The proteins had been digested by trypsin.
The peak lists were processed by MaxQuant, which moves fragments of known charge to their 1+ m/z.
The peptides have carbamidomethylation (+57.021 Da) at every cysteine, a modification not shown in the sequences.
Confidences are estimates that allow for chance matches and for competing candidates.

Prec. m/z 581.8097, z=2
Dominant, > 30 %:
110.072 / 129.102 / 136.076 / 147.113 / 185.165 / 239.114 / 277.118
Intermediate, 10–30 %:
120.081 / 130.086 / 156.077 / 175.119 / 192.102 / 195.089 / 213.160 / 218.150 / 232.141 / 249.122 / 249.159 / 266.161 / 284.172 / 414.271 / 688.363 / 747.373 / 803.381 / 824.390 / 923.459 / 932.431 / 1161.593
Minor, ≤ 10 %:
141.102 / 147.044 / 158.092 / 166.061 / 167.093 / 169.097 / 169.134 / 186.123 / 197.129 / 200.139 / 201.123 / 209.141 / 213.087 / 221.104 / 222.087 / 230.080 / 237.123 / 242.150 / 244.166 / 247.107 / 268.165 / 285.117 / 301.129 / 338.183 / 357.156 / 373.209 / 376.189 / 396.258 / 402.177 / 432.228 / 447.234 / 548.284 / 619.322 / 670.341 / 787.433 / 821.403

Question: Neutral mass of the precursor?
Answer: Neutral mass: 1161.605 Da; formula: (m/z − 1.00728) × 2.

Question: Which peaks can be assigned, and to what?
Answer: 120.081 (imm F), 129.102 (y1-H2O), 130.086 (y1-NH3), 147.113 (y1), 244.166 (y2), 249.122 (a2), 277.118 (b2), 376.189 (b3), 688.363 (y7), 787.433 (y8)

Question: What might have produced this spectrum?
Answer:
- FEVVSDGGKPK (99%)

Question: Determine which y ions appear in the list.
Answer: y1, y2, y7 and y8.

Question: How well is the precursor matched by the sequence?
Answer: We calculate m/z 581.8088, so the error is +1.6 ppm.

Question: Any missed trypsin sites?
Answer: Missed cleavages: none.